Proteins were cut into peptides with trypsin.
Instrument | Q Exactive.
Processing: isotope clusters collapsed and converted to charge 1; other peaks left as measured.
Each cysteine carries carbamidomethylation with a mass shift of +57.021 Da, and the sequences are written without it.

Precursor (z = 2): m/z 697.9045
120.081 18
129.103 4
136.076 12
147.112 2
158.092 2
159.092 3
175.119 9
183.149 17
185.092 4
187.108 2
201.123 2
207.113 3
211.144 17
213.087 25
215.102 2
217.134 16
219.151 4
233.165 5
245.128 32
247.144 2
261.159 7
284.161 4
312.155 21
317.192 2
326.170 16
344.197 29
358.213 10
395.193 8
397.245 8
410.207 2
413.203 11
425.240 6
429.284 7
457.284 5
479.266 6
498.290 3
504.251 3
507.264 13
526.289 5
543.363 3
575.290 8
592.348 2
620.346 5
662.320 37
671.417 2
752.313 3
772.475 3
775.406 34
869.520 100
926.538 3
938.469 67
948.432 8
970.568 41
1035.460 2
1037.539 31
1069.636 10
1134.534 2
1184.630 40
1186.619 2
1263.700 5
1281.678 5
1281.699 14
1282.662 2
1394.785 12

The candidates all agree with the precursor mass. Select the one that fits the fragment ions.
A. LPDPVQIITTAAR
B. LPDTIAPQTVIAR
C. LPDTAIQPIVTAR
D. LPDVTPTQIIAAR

Option: D; peptide: LPDVTPTQIIAAR. b and y ion matches: 6 for A, 5 for B, 5 for C and 13 for D.

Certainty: very high
Assigned peaks:
y1-NH3 158.092
y1 175.119
a2 183.149
b2 211.144
internal-PDV 312.155
y3 317.192
b3 326.170
a4 397.245
internal-PDVT 413.203
b4 425.240
a5 498.290
b5 526.289
y5 543.363
y6 671.417
y7 772.475
y8 869.520
y9 970.568
y10 1069.636
y12-H2O 1263.700
y12 1281.699